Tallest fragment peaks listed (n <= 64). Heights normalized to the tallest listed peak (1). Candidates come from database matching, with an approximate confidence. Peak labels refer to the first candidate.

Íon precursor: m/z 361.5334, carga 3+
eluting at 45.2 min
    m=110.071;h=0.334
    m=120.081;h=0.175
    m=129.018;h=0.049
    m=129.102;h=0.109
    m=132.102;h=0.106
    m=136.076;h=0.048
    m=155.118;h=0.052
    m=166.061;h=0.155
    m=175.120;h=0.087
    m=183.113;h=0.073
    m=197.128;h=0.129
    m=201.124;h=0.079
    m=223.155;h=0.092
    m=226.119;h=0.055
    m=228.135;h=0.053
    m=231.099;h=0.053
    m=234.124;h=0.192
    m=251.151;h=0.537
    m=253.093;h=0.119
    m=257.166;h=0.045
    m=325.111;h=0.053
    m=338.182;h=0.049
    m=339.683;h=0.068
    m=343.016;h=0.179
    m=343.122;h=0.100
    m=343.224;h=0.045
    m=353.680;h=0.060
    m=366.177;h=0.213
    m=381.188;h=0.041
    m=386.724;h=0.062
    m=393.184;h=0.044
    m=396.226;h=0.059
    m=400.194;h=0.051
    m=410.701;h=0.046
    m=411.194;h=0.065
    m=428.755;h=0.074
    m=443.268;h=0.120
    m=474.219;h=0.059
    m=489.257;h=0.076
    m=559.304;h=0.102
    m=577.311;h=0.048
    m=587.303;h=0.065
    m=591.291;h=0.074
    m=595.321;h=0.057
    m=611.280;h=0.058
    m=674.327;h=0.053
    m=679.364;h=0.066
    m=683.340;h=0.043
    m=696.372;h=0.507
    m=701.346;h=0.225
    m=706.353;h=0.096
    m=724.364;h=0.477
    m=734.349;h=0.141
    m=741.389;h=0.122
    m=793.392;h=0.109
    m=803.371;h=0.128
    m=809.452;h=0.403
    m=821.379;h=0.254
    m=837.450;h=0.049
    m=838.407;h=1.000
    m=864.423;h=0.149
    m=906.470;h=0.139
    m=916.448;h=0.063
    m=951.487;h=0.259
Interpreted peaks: y1 at 132.102; b2 at 251.151; b3 at 366.177; b5 at 595.321; b6 at 724.364; b7 at 837.450; b8 at 951.487; y2-H2O at 228.135; b5-H2O at 577.311; b6-H2O at 706.353; b6-H2O++ at 353.680; a2 at 223.155; a3 at 338.182; a6 at 696.372; a7 at 809.452; HDK internal at 381.188; DKTE internal at 474.219; imm(H) at 110.071
Best match: IHDKTEINL, 99%
PTMs: none
Bond coverage: 6 of 8
Protein: Pre-mRNA-splicing factor CWC22 homolog (CWC22, Q9HCG8)

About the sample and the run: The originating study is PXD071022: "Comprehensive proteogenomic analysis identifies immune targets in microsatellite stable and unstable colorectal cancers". Taxon: Homo sapiens. Sample details: material: primary tumor tissue (colon); clinical group: colorectal adenocarcinoma; extract: HLA class I peptides (W6/32 immunoprecipitation). Enzyme: none (no digestion step). These spectra were measured on Orbitrap Ascend.